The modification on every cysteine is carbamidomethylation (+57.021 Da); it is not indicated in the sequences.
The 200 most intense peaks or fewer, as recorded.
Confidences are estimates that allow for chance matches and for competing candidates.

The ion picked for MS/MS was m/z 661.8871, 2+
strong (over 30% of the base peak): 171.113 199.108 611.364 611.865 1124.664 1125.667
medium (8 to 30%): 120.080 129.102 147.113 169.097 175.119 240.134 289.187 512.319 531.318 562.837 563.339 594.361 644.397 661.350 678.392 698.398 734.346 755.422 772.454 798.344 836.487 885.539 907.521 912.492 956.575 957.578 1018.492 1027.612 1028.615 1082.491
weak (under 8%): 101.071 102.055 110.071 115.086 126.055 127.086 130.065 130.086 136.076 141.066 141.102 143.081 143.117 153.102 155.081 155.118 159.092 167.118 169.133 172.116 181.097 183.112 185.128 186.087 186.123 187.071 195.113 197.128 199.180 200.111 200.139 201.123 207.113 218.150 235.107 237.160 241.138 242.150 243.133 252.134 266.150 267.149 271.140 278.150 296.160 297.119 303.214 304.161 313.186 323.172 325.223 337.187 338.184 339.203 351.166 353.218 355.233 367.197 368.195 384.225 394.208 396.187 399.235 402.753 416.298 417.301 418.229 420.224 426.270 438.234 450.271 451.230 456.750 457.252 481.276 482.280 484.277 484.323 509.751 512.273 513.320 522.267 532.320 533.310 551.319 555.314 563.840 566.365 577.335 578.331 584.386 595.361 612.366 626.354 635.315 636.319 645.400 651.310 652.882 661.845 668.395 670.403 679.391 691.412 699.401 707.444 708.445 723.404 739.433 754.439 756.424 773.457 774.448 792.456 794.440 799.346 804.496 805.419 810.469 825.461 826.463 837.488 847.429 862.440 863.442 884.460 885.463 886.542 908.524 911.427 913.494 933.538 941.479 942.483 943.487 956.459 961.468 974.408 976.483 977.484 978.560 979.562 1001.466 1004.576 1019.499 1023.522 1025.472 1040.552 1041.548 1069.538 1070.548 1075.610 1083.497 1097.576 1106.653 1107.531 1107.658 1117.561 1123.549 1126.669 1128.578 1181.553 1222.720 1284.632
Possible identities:
- TPPAAIQLLEAAK 99%
Calculated mass: 1321.7606 Da | Explained intensity: 65% | Source protein: Large ribosomal subunit protein uL11 (rplK, A0A0H5B2V0) | Protein positions: 72-84 | Observed mass: 1321.760 Da | Order taken from the database: none
Peaks accounted for:
147.113 → y1
218.150 → y2
289.187 → y3
418.229 → y4
531.318 → y5
644.397 → y6
772.454 → y7
885.539 → y8
956.575 → y9
1027.612 → y10
1124.664 → y11
562.837 → y11(2+)
611.364 → y12(2+)
199.108 → b2
296.160 → b3
367.197 → b4
438.234 → b5
551.319 → b6
792.456 → b8
129.102 → y1-H2O
130.086 → y1-NH3
200.139 → y2-H2O
201.123 → y2-NH3
754.439 → y7-H2O
755.422 → y7-NH3
1106.653 → y11-H2O
181.097 → b2-H2O
278.150 → b3-H2O
420.224 → b5-H2O
533.310 → b6-H2O
774.448 → b8-H2O
171.113 → a2
339.203 → a4
652.882 → parent-H2O(2+)
115.086 → int AA-CO
141.102 → int PA-CO
143.081 → int AA
167.118 → int PP-CO
169.097 → int PA
185.128 → int AI
195.113 → int PP
240.134 → int PAA
242.150 → int IQ
243.133 → int LE
266.150 → int PPA
313.186 → int AIQ
337.187 → int PPAA
353.218 → int PAAI
355.233 → int IQL
384.225 → int AAIQ
426.270 → int AIQL
450.271 → int PPAAI
481.276 → int PAAIQ
484.277 → int QLLE
578.331 → int PPAAIQ
594.361 → int PAAIQL
101.071 → immonium Q
102.055 → immonium E
172.116 → a2 M+1
200.111 → b2 M+1
241.138 → int PAA M+1
482.280 → int PAAIQ M+1
532.320 → y5 M+1
563.339 → y11(2+) M+1
563.840 → y11(2+) M+2
595.361 → int PAAIQL M+1
611.865 → y12(2+) M+1
612.366 → y12(2+) M+2
645.400 → y6 M+1
756.424 → y7-NH3 M+1
773.457 → y7 M+1
886.542 → y8 M+1
957.578 → y9 M+1
1028.615 → y10 M+1
1107.658 → y11-H2O M+1
1125.667 → y11 M+1
1126.669 → y11 M+2
Probably co-isolated: RIELWGEGQSFFDIKR [z=3] - y1 175.119, y2 303.214, b3 399.235, y3 416.298, b4 512.319, y5 678.392, b5 698.398, y6 825.461, b7 884.460, y7 912.492, b8 941.479, y8 1040.552, b9 1069.538, y9 1097.576

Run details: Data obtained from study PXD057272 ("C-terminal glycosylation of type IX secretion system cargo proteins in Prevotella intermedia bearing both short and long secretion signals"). Sample origin: Prevotella intermedia ATCC 25611 = DSM 20706. The proteins underwent trypsin digestion. Instrument = Orbitrap Fusion Lumos.